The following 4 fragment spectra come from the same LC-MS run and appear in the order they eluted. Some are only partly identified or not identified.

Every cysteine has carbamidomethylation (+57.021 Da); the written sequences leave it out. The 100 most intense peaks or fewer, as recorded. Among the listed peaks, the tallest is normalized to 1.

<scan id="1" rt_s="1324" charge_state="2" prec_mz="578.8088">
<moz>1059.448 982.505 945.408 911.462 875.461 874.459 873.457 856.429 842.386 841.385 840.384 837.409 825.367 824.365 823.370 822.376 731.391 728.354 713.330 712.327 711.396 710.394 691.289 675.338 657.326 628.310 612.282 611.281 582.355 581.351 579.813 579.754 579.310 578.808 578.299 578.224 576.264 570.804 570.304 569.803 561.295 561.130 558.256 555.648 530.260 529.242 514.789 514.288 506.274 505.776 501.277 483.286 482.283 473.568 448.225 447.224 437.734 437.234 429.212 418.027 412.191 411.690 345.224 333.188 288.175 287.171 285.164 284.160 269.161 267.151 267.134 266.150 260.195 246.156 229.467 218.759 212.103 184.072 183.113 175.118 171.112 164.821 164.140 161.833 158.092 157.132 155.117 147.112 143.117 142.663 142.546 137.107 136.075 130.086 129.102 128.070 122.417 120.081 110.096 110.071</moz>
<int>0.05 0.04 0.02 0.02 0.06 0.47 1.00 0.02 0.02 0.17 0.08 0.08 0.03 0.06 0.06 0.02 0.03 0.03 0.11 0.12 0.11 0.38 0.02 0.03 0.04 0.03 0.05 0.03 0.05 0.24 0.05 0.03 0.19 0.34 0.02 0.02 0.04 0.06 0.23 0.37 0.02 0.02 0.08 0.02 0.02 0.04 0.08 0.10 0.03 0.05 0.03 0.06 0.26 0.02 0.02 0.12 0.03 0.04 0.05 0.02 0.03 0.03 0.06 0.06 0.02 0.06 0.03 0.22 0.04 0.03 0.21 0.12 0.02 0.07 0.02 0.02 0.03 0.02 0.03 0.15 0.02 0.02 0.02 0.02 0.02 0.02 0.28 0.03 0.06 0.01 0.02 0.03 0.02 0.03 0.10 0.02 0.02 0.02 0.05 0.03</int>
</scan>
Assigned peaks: 110.071 (H immonium); 128.070 (a1); 136.075 (Y immonium); 143.117 (internal VA-CO); 158.092 (y1-NH3); 171.112 (internal VA); 175.118 (y1); 246.156 (y2); 266.150 (b2-H2O); 267.134 (b2-NH3); 267.151 (b2-H2O iso1); 284.160 (b2); 285.164 (b2 iso1); 345.224 (y3); 429.212 (b3-H2O); 437.234 (y7^2+); 437.734 (y7^2+ iso1); 447.224 (b3); 448.225 (b3 iso1); 482.283 (y4); 483.286 (y4 iso1); 501.277 (y8^2+); 529.242 (internal YEVH); 558.256 (b4-H2O); 569.803 (precursor-H2O^2+); 570.304 (precursor-H2O^2+ iso1); 570.804 (precursor-H2O^2+ iso2); 576.264 (b4); 578.808 (precursor^2+); 579.310 (precursor^2+ iso1); 579.813 (precursor^2+ iso2); 581.351 (y5); 582.355 (y5 iso1); 657.326 (b5-H2O); 675.338 (b5); 710.394 (y6); 711.396 (y6 iso1); 856.429 (y7-NH3); 873.457 (y7); 874.459 (y7 iso1); 875.461 (y7 iso2); 911.462 (b7); 982.505 (b8)
Hits:
#1 [+26.0157]-EKYEVHVAR, moderate

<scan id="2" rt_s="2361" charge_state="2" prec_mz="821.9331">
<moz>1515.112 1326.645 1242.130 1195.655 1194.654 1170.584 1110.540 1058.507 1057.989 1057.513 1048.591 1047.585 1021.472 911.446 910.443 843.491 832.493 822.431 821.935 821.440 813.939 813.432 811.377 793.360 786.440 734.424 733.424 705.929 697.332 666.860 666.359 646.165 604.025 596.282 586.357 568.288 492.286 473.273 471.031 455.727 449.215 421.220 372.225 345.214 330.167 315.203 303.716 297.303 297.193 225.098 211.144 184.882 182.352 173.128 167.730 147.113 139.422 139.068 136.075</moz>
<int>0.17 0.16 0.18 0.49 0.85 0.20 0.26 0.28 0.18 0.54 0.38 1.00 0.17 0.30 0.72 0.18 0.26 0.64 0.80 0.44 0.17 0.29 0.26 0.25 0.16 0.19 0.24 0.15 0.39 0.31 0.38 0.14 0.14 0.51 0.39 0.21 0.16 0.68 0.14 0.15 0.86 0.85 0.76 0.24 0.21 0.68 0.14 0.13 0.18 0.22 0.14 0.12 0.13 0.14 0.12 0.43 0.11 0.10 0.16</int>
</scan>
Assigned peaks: 147.113 (y1); 297.193 (y3-H2O); 315.203 (y3); 372.225 (y4); 421.220 (a4); 449.215 (b4); 455.727 (b8^2+); 473.273 (y5); 568.288 (a5); 586.357 (y6); 596.282 (b5); 666.359 (y12^2+); 666.860 (y12^2+ iso1); 697.332 (b6); 733.424 (y7); 734.424 (y7 iso1); 793.360 (b7-H2O); 811.377 (b7); 821.935 (precursor^2+); 822.431 (precursor^2+ iso1); 832.493 (y8); 910.443 (b8); 911.446 (b8 iso1); 1047.585 (y10); 1048.591 (y10 iso1); 1057.513 (b9); 1058.507 (b9 iso1); 1194.654 (y11); 1195.655 (y11 iso1)
Hits:
#1 [+26.0157]-LGDHFTNVFLTGPAK, strong
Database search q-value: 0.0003
From protein: Diaminopimelate epimerase (dapF, A5FP09)
Residues whose order the peaks leave open: L1-D3, P13-A14

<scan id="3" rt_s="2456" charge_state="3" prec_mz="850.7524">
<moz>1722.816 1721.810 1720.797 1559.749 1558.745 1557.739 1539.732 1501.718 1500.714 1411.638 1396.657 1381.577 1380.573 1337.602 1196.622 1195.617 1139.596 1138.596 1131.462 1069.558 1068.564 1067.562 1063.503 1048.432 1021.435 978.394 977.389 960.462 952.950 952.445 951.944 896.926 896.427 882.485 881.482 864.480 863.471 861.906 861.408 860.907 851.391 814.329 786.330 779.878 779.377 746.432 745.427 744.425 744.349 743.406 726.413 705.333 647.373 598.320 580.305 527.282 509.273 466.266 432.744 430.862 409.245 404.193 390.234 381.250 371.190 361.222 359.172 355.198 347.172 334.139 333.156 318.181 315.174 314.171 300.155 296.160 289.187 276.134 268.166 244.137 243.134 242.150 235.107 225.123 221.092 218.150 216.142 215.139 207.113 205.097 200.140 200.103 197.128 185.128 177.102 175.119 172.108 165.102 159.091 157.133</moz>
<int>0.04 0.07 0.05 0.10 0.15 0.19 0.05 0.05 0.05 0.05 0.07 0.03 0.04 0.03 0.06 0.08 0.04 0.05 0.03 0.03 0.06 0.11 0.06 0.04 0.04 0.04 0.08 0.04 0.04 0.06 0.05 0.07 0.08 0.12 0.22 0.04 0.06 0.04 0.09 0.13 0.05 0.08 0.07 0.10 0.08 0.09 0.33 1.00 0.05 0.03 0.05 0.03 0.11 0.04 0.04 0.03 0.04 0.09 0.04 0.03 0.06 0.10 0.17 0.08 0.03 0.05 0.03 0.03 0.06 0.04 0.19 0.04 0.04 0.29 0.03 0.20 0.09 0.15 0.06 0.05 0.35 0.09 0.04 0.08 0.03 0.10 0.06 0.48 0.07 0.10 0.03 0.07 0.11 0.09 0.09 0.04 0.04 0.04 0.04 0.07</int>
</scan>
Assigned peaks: 157.133 (internal IA-CO); 159.091 (W immonium); 172.108 (internal QA-CO); 177.102 (internal GF-CO); 185.128 (internal IA); 200.103 (internal QA); 200.140 (y2-H2O); 205.097 (internal GF); 207.113 (internal AY-CO); 215.139 (a2); 216.142 (a2 iso1); 218.150 (y2); 221.092 (internal YG); 225.123 (b2-H2O); 235.107 (internal AY); 242.150 (internal ALG); 243.134 (b2); 244.137 (b2 iso1); 276.134 (internal FQ); 289.187 (y3); 296.160 (b3-H2O); 314.171 (b3); 315.174 (b3 iso1); 318.181 (internal LGF); 333.156 (internal GFQ); 347.172 (internal FQA); 355.198 (internal PGSI); 390.234 (y4); 404.193 (internal GFQA); 409.245 (b4-H2O); 466.266 (b5-H2O); 527.282 (internal PGSITA); 598.320 (y12^2+); 647.373 (y7); 726.413 (y8-H2O); 744.425 (y8); 745.427 (y8 iso1); 746.432 (y8 iso2); 779.377 (y15^2+); 779.878 (y15^2+ iso1); 860.907 (y16^2+); 861.408 (y16^2+ iso1); 861.906 (y16^2+ iso2); 863.471 (y9-H2O); 864.480 (y9-H2O iso1); 881.482 (y9); 882.485 (y9 iso1); 896.427 (y17^2+); 896.926 (y17^2+ iso1); 951.944 (y18-NH3^2+); 952.445 (y18-NH3^2+ iso1); 952.950 (y18-NH3^2+ iso2); 960.462 (y18^2+); 1067.562 (y10); 1068.564 (y10 iso1); 1069.558 (y10 iso2); 1138.596 (y11); 1139.596 (y11 iso1); 1195.617 (y12); 1196.622 (y12 iso1); 1337.602 (b12-H2O); 1396.657 (y13-NH3); 1500.714 (y14); 1501.718 (y14 iso1); 1539.732 (y15-H2O); 1557.739 (y15); 1558.745 (y15 iso1); 1559.749 (y15 iso2); 1720.797 (y16); 1721.810 (y16 iso1); 1722.816 (y16 iso2)
Hits:
#1 EIALGFQAYGSW[+31.9898]GAWHPGSITAAK, strong
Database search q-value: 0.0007
From protein: PKD domain containing protein (Fjoh_1410, A5FK25)
Residues whose order the peaks leave open: E1-I2, L4-F6, S11-W12, G18-I20, A23-K24

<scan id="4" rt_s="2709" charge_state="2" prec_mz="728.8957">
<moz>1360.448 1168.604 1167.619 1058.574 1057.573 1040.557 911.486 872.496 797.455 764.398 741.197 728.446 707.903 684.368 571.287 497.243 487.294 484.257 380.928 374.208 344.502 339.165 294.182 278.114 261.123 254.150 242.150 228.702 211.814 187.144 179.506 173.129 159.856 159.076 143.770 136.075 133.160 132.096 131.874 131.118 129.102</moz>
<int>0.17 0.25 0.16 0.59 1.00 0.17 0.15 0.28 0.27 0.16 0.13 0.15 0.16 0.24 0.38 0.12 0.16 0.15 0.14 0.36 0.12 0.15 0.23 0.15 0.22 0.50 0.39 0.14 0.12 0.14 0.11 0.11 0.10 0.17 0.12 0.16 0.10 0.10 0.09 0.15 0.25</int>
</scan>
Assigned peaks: 129.102 (y1-H2O); 136.075 (Y immonium); 159.076 (b2); 242.150 (internal IQ); 254.150 (b3-H2O); 261.123 (internal PY); 278.114 (internal SW[+3.9949]); 294.182 (y2); 374.208 (internal PYL); 484.257 (y3); 487.294 (internal PYLI); 571.287 (y4); 684.368 (y5); 764.398 (internal PYLISW[+3.9949]); 797.455 (y6); 1057.573 (y8); 1058.574 (y8 iso1); 1167.619 (y9-H2O); 1168.604 (y9-NH3)
Hits:
#1 ASIQPYLISW[+3.9949]FK, strong
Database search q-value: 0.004
From protein: Peptidase family S33 (Fjoh_1717, A5FJ69)
Residues whose order the peaks leave open: A1-S2, I3-Q4, P5-Y6, F11-K12

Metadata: The sample under study is from Flavobacterium johnsoniae UW101. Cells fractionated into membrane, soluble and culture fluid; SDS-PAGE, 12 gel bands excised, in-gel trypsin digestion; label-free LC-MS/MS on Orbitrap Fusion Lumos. Recorded for this sample: strain: UW101; extract: SDS-PAGE gel bands, trypsin digest. Peptides were generated by digestion with trypsin. Instrument = Orbitrap Fusion Lumos.